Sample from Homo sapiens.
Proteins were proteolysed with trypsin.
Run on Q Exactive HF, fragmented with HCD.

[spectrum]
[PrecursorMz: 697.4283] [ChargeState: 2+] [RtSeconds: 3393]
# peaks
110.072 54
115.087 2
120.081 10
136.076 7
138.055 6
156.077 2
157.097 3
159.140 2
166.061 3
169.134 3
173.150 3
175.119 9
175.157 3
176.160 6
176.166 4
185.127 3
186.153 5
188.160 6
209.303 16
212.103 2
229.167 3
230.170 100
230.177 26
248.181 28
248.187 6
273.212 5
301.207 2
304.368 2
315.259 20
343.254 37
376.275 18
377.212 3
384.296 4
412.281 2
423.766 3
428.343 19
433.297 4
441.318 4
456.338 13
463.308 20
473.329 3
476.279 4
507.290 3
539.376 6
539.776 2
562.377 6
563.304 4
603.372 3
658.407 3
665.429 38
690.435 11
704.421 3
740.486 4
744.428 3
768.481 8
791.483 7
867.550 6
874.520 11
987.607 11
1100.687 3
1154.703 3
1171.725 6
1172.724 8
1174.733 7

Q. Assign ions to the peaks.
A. 376.275 (y1) | 463.308 (y2) | 562.377 (y3) | 690.435 (y4) | 791.483 (y5) | 343.254 (b1) | 456.338 (b2) | 603.372 (b3) | 704.421 (b4) | 874.520 (y6-64) | 987.607 (y7-64) | 539.376 (b3-64) | 768.481 (b5-64) | 867.550 (b6-64) | 315.259 (a1) | 428.343 (a2) | 665.429 (p-64^2) | 230.170 (cleaved tag)

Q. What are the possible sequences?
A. [TMT6plex]-LIM[Oxidation]TQVSK[TMT6plex]
Match probability: 0.99

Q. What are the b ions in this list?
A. b1, b2, b3 and b4.

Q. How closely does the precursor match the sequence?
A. By calculation the m/z is 697.4281, which means an error of +0.3 ppm.